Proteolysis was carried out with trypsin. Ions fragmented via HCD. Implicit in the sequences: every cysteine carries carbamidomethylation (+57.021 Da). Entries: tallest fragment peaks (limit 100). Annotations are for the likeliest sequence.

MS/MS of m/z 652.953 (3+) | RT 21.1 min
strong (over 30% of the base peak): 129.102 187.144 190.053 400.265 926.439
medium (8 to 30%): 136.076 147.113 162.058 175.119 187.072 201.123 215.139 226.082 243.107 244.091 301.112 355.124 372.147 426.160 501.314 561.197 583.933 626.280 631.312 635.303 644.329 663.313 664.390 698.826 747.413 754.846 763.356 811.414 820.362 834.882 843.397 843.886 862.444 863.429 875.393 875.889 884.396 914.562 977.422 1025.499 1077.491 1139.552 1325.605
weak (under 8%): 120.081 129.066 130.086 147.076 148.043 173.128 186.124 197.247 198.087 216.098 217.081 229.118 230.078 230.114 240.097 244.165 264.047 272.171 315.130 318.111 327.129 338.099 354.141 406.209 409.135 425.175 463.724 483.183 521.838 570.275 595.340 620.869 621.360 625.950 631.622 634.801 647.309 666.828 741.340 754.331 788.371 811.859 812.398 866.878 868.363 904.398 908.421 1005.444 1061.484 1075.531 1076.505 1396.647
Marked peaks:
* 147.113 = y(1)
* 400.265 = y(3)
* 501.314 = y(4)
* 811.414 = y(6)
* 406.209 = y(6)(2+)
* 926.439 = y(7)
* 463.724 = y(7)(2+)
* 1025.499 = y(8)
* 1139.552 = y(9)
* 570.275 = y(9)(2+)
* 634.801 = y(10)(2+)
* 1325.605 = y(11)
* 663.313 = y(11)(2+)
* 1396.647 = y(12)
* 698.826 = y(12)(2+)
* 763.356 = y(13)(2+)
* 820.362 = y(14)(2+)
* 884.396 = y(15)(2+)
* 190.053 = b(1)
* 318.111 = b(2)
* 561.197 = b(4)
* 129.102 = y(1)-H2O
* 130.086 = y(1)-NH3
* 747.413 = y(6)-CH4SO
* 862.444 = y(7)-CH4SO
* 908.421 = y(7)-H2O
* 626.280 = y(10)-NH3(2+)
* 631.312 = y(11)-CH4SO(2+)
* 666.828 = y(12)-CH4SO(2+)
* 754.846 = y(13)-NH3(2+)
* 788.371 = y(14)-CH4SO(2+)
* 811.859 = y(14)-NH3(2+)
* 875.393 = y(15)-H2O(2+)
* 875.889 = y(15)-NH3(2+)
* 162.058 = a(1)
* 631.622 = precursor-CH4SO(3+)
* 129.066 = int. AG
* 187.072 = int. GE
* 216.098 = int. NE-CO
* 226.082 = int. NE-H2O
* 243.107 = int. QN
* 244.091 = int. NE
* 301.112 = int. GEN
* 315.130 = int. NEA
* 136.076 = immonium Y
Matches:
* [+42.0106]-M[+15.9949]QNEAGENVDM[+15.9949]YTPRK (near certain, 99%)
Modified residues: acetylation on the N-terminus, oxidation on M1 and oxidation on M11; Theoretical neutral mass: 1955.8353 Da; Matched intensity: 60%; Bond coverage: 13 of 15; Precursor neutral mass: 1955.837 Da; Stretches of unproven order: M11-Y12, P14-R15